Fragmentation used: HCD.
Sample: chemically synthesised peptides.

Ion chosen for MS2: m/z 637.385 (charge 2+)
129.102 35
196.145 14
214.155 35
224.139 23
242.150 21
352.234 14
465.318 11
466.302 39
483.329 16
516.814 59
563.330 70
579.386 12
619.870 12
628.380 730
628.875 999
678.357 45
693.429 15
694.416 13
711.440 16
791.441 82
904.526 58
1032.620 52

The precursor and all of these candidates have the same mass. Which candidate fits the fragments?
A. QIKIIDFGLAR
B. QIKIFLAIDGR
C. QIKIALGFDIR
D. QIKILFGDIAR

Candidate A: QIKIIDFGLAR.

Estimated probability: 0.99
Fragment matches:
| m/z | ion |
|---|---|
| 563.330 | y5 |
| 678.357 | y6 |
| 791.441 | y7 |
| 904.526 | y8 |
| 1032.620 | y9 |
| 516.814 | y9^2+ |
| 242.150 | b2 |
| 483.329 | b4 |
| 711.440 | b6 |
| 224.139 | b2-H2O |
| 352.234 | b3-H2O |
| 465.318 | b4-H2O |
| 466.302 | b4-NH3 |
| 579.386 | b5-NH3 |
| 693.429 | b6-H2O |
| 694.416 | b6-NH3 |
| 214.155 | a2 |
| 628.380 | p-H2O^2+ |
| 628.875 | p-NH3^2+ |